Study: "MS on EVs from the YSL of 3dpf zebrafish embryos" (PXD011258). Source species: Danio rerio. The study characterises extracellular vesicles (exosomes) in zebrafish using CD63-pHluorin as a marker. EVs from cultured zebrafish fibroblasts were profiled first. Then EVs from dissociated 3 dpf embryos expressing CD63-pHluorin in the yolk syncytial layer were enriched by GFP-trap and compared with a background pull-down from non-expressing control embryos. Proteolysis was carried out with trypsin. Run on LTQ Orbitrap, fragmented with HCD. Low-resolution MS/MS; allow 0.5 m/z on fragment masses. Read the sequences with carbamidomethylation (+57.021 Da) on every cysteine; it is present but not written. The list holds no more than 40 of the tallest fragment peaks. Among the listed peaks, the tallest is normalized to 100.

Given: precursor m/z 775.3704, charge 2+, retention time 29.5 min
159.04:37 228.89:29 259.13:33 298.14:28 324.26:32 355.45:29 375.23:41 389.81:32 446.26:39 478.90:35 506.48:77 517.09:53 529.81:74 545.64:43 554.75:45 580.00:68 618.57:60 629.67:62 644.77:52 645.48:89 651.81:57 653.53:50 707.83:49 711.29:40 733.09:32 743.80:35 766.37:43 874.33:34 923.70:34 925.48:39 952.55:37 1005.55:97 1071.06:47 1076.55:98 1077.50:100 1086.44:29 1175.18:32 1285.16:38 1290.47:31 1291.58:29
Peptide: SATDVANGDTPSTSVK [0.90]
PTMs: none
Monoisotopic mass: 1548.7267 Da
Mass error: -0.3 ppm
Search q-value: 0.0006
Protein match: MICAL-like protein 1 isoform X1 (micall1a, A0ACD6B5P6)
Organism: Danio rerio
Stretches of unproven order: S1-A2, N7-T10, P11-K16
Ion assignments: 1076.55: y11, 1005.55: y10, 618.57: y6, 766.37: prec-H2O++, 375.23: b4, 446.26: y9++ or a5, 159.04: b2, 1290.47: y13, 1291.58: y13 M+1